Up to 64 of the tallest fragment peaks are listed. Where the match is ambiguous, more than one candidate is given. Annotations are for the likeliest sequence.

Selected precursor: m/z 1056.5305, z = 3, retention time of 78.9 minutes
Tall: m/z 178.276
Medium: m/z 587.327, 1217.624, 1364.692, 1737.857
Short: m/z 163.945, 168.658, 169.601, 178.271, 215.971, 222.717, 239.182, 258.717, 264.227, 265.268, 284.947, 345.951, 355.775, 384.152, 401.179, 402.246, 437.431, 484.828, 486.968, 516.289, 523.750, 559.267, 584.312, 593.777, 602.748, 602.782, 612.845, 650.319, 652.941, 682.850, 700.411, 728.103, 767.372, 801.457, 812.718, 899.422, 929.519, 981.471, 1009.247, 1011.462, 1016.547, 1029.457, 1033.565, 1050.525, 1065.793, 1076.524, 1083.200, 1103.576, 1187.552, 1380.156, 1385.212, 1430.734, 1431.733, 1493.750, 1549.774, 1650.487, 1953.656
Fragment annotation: 402.246 y3 +NLR; 516.289 y4 +N; 587.327 y5 +A; 700.411 y6 +L; 801.457 y7 +T; 929.519 y8 +Q; 1016.547 y9 +S; 1103.576 y10 +S; 1217.624 y11 +N; 1364.692 y12 +F; 682.850 y12 2+; 1549.774 y14 +GQ; 1737.857 y16 +ST; 401.179 b4; 899.422 b9; 1430.734 b14; 384.152 b4-NH3; 767.372 b8-H2O; 1029.457 b10-NH3; 1050.525 precursor-H2O 3+; 1431.733 b14 13C
Putative IDs:
  QSNAPSLSNFASLISTGQFNSSQTLANNLR	probable, 90%
Modifications: none
Mass error: +1.7 ppm
Explained intensity: 41%
Cleavages seen: 14 of 29
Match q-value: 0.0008
From protein: Seventh homolog of septin 1 (SHS1, Q07657)
Residues: 354-383
Observed mass: 3166.570 Da
Order not fixed by the main ion series: Q1-A4, P5-N9, F10-I14, S15-T16, G17-Q18, N28-R30

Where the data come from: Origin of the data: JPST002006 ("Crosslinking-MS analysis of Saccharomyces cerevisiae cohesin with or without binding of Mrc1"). The origin of the sample is Saccharomyces cerevisiae. Purified proteins crosslinked with sulfo-SDA (UV 365 nm), acetone precipitated, reduced, alkylated, digested with LysC and trypsin, desalted on C18 StageTips, and fractionated by peptide size exclusion chromatography to enrich crosslinks; Orbitrap Fusion Lumos. For digestion, trypsin was used. Data acquired on Orbitrap Fusion Lumos.